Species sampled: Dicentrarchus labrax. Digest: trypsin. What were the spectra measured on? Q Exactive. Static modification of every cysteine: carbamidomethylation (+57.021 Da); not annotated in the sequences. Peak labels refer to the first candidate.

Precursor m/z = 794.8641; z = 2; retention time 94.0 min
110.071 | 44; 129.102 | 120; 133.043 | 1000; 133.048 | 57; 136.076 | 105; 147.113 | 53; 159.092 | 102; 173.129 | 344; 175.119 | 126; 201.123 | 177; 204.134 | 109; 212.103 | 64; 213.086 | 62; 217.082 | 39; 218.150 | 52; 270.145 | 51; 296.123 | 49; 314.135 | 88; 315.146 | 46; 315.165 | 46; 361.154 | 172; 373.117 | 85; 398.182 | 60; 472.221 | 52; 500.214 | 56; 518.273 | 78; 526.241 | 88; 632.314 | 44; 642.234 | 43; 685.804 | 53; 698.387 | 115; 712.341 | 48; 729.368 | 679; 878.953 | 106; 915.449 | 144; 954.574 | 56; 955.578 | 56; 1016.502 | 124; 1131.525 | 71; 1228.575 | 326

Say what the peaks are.
147.113: y1+ +K, 204.134: y2+ +G, 518.273: y4+ +WQ, 632.314: y5+ +N, 729.368: y6+ +P, 915.449: y7+ +W, 1016.502: y8+ +T, 1131.525: y9+ +D, 1228.575: y10+ +P, 201.123: b2+ +SL, 361.154: b3+ +C, 129.102: y1-H2O+, 315.165: y3-NH3+, 712.341: y6-NH3+, 685.804: y11-H2O++, 173.129: a2+, 212.103: internal PN, 213.086: internal PD, 217.082: internal DT, 296.123: internal PDT-H2O, 314.135: internal PDT, 315.146: internal WQ, 373.117: internal CPD, 398.182: internal WPN, 500.214: internal PDTW, 526.241: internal PNWQ, 133.043: Imm-C(cam), 159.092: Imm-W

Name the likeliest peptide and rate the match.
{"SLCPDTWPNWQGK": "very high"}

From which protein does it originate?
Myosin Ic, paralog b (LOC127361914, A0A8C4EQU7), residues 680 to 692.

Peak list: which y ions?
y1, y2, y4, y5, y6, y7, y8, y9 and y10.

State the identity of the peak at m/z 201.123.
At m/z 201.123: b2+, corresponding to the first 2 residues (SL), charge 1+.